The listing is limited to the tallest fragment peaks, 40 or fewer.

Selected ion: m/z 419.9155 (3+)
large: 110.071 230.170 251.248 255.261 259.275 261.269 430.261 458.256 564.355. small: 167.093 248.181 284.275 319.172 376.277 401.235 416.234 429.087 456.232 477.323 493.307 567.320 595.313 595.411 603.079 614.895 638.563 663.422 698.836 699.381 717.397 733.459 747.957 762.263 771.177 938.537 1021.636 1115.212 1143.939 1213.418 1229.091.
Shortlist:
1. (+229.16)-GNGHVSTK(+229.16): 99%
Modified residues: a TMT 6/10/11-plex tag on the N-terminus and a TMT 6/10/11-plex tag on K8
Calculated mass: 1256.7243 Da
Intensity explained: 47%
Bond coverage: 6 of 7
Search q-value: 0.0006
From protein: Calmodulin (MGAL_10B040851, A0A8B6H905)
Protein positions: 25-32
Protein's organism: Mytilus galloprovincialis
Measured neutral mass: 1256.725 Da
Peak identities: 376.28 y1; 477.32 y2; 564.36 y3; 663.42 y4; 401.24 b2; 458.26 b3; 595.31 b4; 430.26 a3; 567.32 a4; 110.07 imm H; 230.17 whole tag

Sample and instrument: Derived from Mytilus galloprovincialis. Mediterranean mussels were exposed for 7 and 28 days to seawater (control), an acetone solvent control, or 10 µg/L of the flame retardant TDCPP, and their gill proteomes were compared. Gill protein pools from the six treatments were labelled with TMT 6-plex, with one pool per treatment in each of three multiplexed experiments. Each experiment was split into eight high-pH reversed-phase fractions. Sample details: run type: fraction series; material: gills; mixed conditions: control, solvent control (acetone) and TDCPP 10 µg/L at 7 and 28 days; extract: high pH reversed-phase peptide fraction; fraction: fraction 7. Digestion protease: trypsin. Note that the instrument was LTQ Orbitrap Elite.